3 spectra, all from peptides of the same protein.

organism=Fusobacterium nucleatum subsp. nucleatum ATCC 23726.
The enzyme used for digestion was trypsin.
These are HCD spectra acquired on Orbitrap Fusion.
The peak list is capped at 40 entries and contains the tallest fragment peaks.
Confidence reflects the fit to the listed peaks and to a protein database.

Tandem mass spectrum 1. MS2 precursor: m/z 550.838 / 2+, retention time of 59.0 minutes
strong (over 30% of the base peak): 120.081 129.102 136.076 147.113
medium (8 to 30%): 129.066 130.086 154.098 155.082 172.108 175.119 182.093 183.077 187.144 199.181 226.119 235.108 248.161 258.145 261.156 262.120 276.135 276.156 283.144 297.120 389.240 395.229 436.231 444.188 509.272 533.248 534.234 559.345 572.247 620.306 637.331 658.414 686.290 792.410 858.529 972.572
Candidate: KNTVVGILEK (0.99)
Peak assignments: 129.102 y1-H2O, 130.086 y1-NH3, 147.113 y1, 226.119 b2-NH3, 258.145 y2-H2O, 276.156 y2, 389.240 y3, 559.345 y5, 658.414 y6, 858.529 y8, 972.572 y9

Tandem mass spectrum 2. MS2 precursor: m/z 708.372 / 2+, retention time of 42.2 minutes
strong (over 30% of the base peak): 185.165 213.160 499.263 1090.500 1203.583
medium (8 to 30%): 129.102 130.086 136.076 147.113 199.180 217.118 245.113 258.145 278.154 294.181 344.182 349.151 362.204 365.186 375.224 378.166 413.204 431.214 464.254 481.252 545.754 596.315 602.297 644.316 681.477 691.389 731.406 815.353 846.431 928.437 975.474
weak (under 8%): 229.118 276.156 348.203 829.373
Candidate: VILDEDNNKVEK (0.99)
Peak assignments: 129.102 y1-H2O, 130.086 y1-NH3, 147.113 y1, 185.165 a2, 213.160 b2, 229.118 internal LD, 258.145 y2-H2O, 276.156 y2, 375.224 y3, 545.754 y9++, 602.297 y10++, 731.406 y6, 846.431 y7, 975.474 y8, 1090.500 y9, 1203.583 y10

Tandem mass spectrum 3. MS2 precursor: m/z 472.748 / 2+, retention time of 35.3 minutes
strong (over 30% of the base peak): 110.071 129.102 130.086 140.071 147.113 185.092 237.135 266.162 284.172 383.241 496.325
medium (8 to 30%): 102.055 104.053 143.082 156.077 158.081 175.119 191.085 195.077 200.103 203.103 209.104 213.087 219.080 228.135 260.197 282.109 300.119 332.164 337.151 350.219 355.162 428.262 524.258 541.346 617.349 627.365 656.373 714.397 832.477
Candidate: ETSMLVHK (0.99)
Peak assignments: 102.055 a1, 104.053 immonium M, 110.071 immonium H, 129.102 y1-H2O, 130.086 y1-NH3, 147.113 y1, 191.085 internal SM-CO, 203.103 a2, 213.087 b2-H2O, 219.080 internal SM, 237.135 internal VH, 266.162 y2-H2O, 284.172 y2, 300.119 b3-H2O, 332.164 internal SML, 350.219 internal LVH, 383.241 y3, 496.325 y4, 627.365 y5, 714.397 y6

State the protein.
Ribonuclease R (rnr, D5RAL6).

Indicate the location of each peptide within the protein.
KNTVVGILEK (136-145), VILDEDNNKVEK (420-431), ETSMLVHK (515-522).

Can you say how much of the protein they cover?
Together they cover 30 out of 700 residues (4%).